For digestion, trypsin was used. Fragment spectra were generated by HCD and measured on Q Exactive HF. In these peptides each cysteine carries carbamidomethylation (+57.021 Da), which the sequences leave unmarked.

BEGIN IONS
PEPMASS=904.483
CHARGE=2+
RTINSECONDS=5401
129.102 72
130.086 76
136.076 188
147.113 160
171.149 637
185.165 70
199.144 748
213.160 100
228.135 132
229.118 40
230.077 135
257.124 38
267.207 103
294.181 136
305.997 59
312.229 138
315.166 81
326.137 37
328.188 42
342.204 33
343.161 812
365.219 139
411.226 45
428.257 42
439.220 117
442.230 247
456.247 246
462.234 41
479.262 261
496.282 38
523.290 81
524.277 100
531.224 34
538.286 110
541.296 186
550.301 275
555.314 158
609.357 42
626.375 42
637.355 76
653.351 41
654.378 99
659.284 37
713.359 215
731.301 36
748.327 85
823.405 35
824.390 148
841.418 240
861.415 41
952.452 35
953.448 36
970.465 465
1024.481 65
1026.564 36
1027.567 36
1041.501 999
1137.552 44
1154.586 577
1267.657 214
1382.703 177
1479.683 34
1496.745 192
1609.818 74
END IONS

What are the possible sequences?
VVINDLLAEQYANAFK
Probability correct: 99%
Alternative assignments: none close

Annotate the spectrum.
147.113 is y1, 294.181 is y2, 365.219 is y3, 479.262 is y4, 550.301 is y5, 713.359 is y6, 841.418 is y7, 970.465 is y8, 1041.501 is y9, 1154.586 is y10, 1267.657 is y11, 1382.703 is y12, 1496.745 is y13, 1609.818 is y14, 199.144 is b2, 312.229 is b3, 541.296 is b5, 654.378 is b6, 129.102 is y1-H2O, 130.086 is y1-NH3, 462.234 is y4-NH3, 824.390 is y7-NH3, 952.452 is y8-H2O, 953.448 is y8-NH3, 1024.481 is y9-NH3, 1137.552 is y10-NH3, 523.290 is b5-H2O, 524.277 is b5-NH3, 637.355 is b6-NH3, 171.149 is a2, 185.165 is int(VI-CO), 213.160 is int(VI), 228.135 is int(IN), 229.118 is int(DL), 230.077 is int(ND), 257.124 is int(ANA), 342.204 is int(DLL), 343.161 is int(IND), 442.230 is int(VIND), 456.247 is int(INDL), 136.076 is immonium Y

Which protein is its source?
(R)-2-hydroxyisocaproyl-CoA dehydratase alpha subunit (hadB, Q5U924), residues 9 to 24; the same sequence is also encoded elsewhere (other genes: 2).

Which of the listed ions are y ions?
y1, y2, y3, y4, y5, y6, y7, y8, y9, y10, y11, y12, y13 and y14.

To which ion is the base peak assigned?
Assignment for m/z 1041.501: y9, i.e. the last 9 residues (AEQYANAFK), charge 1+.